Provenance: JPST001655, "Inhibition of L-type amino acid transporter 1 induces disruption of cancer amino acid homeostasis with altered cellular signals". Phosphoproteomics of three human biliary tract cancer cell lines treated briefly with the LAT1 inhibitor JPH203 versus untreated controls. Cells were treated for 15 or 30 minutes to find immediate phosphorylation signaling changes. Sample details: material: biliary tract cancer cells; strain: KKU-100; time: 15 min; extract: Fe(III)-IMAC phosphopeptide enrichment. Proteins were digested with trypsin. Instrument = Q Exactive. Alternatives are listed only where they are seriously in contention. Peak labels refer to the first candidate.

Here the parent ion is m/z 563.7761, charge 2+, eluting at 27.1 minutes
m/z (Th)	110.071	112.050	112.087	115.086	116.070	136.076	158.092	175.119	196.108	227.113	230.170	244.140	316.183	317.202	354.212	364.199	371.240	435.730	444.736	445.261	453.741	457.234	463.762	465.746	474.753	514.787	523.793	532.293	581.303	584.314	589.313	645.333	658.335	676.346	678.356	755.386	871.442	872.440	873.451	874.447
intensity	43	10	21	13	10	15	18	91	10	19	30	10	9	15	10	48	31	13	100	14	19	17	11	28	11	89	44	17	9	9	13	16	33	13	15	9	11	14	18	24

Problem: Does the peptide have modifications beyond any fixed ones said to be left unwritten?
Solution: Reportable modification: yes; a TMT 6/10/11-plex tag on the N-terminus and phosphorylation on S5.

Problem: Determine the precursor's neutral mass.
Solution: It is 1125.538 Da, since (m/z − 1.00728) × 2 gives that value.

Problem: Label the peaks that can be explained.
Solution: Imm-R-NH3 = 112.087, y1-NH3 = 158.092, y1 = 175.119, cleaved tag = 230.170, b1 = 317.202, y3-NH3 = 354.212, y3 = 371.240, b2 = 445.261, prec-H3PO4^2 = 514.787, b3 = 532.293, y6-H3PO4 = 584.314, b4 = 589.313, b5-H3PO4 = 658.335, b6-H3PO4 = 755.386

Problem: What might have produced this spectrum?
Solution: [+229.1629]-SQSGS[+79.9663]PVR
Confidence: high, 99%

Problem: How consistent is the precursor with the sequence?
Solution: The calculated m/z equals 563.7764; accordingly, the error equals -0.5 ppm.